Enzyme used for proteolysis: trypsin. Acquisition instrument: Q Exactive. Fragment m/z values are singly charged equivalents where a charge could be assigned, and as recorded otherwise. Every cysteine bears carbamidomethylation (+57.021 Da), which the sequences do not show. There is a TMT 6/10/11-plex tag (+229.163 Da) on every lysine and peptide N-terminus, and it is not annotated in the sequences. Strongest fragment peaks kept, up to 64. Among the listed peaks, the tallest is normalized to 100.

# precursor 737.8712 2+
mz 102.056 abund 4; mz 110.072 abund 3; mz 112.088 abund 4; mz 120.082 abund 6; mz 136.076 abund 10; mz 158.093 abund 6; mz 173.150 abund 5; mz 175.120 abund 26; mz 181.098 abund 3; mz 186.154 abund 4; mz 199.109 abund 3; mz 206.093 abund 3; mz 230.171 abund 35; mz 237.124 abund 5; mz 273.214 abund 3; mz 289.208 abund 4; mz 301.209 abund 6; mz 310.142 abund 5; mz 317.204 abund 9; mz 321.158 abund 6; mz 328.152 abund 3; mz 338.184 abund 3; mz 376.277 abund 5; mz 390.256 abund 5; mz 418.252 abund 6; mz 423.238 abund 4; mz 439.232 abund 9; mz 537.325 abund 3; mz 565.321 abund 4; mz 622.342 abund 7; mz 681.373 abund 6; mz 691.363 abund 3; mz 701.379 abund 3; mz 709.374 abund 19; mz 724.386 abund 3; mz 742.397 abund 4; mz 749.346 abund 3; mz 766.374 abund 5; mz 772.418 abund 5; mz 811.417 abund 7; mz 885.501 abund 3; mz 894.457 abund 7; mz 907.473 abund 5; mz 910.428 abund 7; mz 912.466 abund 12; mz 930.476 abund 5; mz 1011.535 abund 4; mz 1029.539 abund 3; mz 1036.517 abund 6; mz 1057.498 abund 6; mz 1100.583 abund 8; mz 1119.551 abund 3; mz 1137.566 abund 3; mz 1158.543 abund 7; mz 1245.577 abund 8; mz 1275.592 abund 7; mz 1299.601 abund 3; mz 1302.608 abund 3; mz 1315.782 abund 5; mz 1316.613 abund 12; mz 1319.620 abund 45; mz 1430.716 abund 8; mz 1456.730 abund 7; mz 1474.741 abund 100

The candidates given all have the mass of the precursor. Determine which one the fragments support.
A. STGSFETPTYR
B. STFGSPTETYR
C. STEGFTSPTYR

B
Matches (b and y ions) = 11 for A, 15 for B and 9 for C.

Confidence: high
Annotation:
- 102.06: immonium E
- 112.09: immonium R-NH3
- 120.08: immonium F
- 136.08: immonium Y
- 158.09: y1-NH3
- 175.12: y1
- 230.17: whole tag
- 289.21: a1
- 310.14: internal-PTE-H2O
- 317.20: b1
- 321.16: y2-NH3
- 328.15: internal-PTE
- 338.18: y2
- 390.26: a2
- 418.25: b2
- 439.23: y3
- 537.33: a3
- 565.32: b3
- 622.34: b4
- 691.36: b5-H2O
- 709.37: b5
- 749.35: y6-NH3
- 766.37: y6
- 907.47: b7
- 910.43: y8
- 1036.52: b8
- 1057.50: y9
- 1119.55: b9-H2O
- 1137.57: b9
- 1158.54: y10
- 1474.74: p